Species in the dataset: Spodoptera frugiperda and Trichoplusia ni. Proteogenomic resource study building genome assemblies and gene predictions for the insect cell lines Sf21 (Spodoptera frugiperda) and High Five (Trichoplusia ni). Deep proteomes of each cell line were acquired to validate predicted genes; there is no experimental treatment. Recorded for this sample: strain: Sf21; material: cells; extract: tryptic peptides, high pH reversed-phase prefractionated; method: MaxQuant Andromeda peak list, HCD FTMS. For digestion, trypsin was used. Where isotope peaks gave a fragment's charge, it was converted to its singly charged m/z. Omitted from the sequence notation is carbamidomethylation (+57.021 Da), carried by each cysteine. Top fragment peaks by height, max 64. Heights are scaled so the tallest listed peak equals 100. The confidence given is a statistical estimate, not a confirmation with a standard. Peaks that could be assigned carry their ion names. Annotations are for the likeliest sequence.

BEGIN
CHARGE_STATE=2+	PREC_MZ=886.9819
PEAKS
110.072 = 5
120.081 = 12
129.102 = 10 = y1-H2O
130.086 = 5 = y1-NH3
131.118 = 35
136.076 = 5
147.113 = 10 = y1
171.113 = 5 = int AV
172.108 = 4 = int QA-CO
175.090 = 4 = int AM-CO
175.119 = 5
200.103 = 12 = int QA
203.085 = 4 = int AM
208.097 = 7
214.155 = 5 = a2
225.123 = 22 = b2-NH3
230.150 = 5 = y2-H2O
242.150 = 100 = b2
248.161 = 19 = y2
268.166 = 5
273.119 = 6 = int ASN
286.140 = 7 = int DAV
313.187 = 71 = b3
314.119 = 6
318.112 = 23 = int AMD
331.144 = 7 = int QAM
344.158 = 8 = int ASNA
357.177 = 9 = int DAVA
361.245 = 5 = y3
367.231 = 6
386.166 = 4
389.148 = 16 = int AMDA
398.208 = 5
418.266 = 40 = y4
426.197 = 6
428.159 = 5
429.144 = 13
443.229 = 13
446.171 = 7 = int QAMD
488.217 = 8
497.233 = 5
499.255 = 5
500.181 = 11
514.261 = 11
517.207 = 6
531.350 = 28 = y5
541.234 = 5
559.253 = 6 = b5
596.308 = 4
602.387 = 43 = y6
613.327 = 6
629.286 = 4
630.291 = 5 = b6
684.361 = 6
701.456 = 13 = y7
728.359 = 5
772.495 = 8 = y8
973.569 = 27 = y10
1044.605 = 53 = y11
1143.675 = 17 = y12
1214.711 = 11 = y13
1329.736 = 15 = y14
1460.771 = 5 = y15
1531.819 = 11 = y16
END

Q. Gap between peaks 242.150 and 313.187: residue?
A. Gap: 71.037 | Match: alanine (A) | Residue mass: 71.037

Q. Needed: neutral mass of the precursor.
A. M = (m/z − 1.00728) × 2 = 1771.949 Da.

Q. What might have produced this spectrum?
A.
1. IQAMDAVASNAVALGLTK	0.99

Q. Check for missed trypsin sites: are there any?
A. Count: 0.

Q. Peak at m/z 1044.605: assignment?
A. The ion at m/z 1044.605 is y11, corresponding to the last 11 residues (ASNAVALGLTK), charge 1+.

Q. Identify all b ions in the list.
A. b2, b3, b5 and b6.

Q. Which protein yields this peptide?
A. Poly(U)-binding-splicing factor half pint isoform X1 (LOC118274125, A0A9R0DC93, Spodoptera frugiperda), residues 366 to 383; the same sequence is also encoded elsewhere (other genes: 2).